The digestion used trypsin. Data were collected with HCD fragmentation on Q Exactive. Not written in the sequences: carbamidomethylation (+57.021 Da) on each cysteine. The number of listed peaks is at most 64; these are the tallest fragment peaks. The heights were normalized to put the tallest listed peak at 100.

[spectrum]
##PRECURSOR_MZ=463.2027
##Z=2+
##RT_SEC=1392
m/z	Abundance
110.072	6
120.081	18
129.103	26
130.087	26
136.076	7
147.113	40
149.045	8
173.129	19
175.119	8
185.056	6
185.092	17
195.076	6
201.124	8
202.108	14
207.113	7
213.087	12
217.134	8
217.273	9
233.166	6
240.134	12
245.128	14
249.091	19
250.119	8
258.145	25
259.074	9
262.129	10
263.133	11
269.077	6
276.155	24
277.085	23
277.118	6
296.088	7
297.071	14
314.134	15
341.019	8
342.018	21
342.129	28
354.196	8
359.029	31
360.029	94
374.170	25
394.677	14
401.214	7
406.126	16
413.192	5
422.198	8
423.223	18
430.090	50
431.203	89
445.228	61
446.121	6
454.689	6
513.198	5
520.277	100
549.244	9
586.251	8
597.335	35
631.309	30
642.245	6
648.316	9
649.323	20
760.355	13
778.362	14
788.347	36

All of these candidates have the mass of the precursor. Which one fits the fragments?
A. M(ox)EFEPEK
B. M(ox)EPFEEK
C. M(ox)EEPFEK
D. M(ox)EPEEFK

M(ox)EEPFEK, option C. Matched ions (b and y): 5 for A, 5 for B, 8 for C and 5 for D.

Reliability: firm
Annotated peaks: 120.081 (imm(F)), 129.103 (y1-H2O), 130.087 (y1-NH3), 147.113 (y1), 213.087 (b2-CH4SO), 249.091 (a2), 258.145 (y2-H2O), 259.074 (b2-H2O), 276.155 (y2), 277.085 (b2), 342.129 (b3-CH4SO), 374.170 (internal-EPF), 406.126 (b3), 423.223 (y3), 431.203 (p-CH4SO(2+)), 454.689 (p-NH3(2+)), 520.277 (y4), 586.251 (b5-CH4SO), 631.309 (y5-H2O), 649.323 (y5), 760.355 (y6-H2O), 778.362 (y6)